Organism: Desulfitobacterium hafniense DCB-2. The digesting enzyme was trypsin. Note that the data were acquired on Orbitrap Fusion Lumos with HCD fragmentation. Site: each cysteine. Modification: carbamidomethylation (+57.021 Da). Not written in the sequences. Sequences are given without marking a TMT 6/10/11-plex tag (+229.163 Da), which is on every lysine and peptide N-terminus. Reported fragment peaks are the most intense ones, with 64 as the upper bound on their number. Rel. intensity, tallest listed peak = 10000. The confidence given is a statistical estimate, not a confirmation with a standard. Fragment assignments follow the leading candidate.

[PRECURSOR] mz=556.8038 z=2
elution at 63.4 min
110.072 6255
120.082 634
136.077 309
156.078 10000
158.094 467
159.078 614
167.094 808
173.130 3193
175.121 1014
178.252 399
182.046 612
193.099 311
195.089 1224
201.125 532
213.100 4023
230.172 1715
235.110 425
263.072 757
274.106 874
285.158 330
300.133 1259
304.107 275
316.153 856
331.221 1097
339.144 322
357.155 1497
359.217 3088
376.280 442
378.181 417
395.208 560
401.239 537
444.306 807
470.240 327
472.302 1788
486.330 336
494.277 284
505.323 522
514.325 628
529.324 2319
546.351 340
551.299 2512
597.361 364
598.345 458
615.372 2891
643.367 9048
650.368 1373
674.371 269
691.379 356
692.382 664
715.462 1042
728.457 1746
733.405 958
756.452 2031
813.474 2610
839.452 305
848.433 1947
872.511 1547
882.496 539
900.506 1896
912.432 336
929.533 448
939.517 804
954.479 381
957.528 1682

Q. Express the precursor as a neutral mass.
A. 1111.593 Da = 2 × (m/z − 1.00728).

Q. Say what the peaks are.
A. y1 +H = 156.08, y2 +G = 213.10, y3 +S = 300.13, y4 +G = 357.16, y5 +I = 470.24, b1 +E = 359.22, b2 +I = 472.30, b3 +G = 529.32, b4 +N = 643.37, b5 +I = 756.45, b6 +G = 813.47, b7 +S = 900.51, b8 +G = 957.53, y2-H2O = 195.09, y4-H2O = 339.14, b7-H2O = 882.50, b8-H2O = 939.52, a1 = 331.22, a2 = 444.31, a4 = 615.37, a5 = 728.46, a7 = 872.51, a8 = 929.53, internal-IGN = 285.16, Imm-H = 110.07, whole tag = 230.17

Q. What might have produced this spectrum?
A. EIGNIGSGH - 99%

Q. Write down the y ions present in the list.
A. y1, y2, y3, y4 and y5.